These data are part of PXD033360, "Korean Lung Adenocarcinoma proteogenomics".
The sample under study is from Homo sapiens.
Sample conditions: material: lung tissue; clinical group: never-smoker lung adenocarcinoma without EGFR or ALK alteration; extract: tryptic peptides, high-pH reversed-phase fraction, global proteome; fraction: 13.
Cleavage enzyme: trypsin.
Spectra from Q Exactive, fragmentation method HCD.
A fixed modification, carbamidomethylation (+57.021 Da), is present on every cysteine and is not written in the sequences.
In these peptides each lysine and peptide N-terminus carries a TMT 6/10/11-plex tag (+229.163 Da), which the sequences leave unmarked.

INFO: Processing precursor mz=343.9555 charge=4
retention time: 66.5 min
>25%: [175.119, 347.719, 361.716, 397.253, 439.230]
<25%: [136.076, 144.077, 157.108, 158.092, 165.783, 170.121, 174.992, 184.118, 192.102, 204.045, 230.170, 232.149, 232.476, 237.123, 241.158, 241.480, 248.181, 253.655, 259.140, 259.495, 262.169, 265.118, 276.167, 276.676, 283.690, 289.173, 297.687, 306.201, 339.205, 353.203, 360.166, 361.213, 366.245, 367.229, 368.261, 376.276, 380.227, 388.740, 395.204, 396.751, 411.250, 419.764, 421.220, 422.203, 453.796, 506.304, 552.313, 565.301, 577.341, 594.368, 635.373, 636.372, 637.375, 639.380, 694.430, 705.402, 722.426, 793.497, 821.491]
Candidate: HRAQVIYTR, confident
Mods: only the fixed ones; Formula: C58[13C]4H102N19[15N]O15; Calculated mass: 1371.7938 Da; Cleavages seen: 8 of 8; From protein: Small ribosomal subunit protein eS25 (RPS25, P62851); Position in protein: 103-111; Species: Homo sapiens; Order not shown by the fragments: none
Peak annotations: y1 +R = 175.119; y2 +T = 276.167; y3 +Y = 439.230; y4 +I = 552.313; b1 +H = 367.229; b1^2 = 184.118; b2^2 +R = 262.169; b3 +A = 594.368; b3^2 = 297.687; b4 +Q = 722.426; b4^2 = 361.716; b4^3 = 241.480; b5 +V = 821.491; b5^2 = 411.250; y1-H2O = 157.108; y1-NH3 = 158.092; y2-NH3 = 259.140; y3-H2O = 421.220; y3-NH3 = 422.203; b2-NH3 = 506.304; b2-NH3^2 = 253.655; b3-NH3 = 577.341; b3-NH3^2 = 289.173; b4-NH3 = 705.402; b4-NH3^2 = 353.203; a4 = 694.430; a5 = 793.497; int. YT-CO = 237.123; int. YT = 265.118; imm Y = 136.076; intact tag = 230.170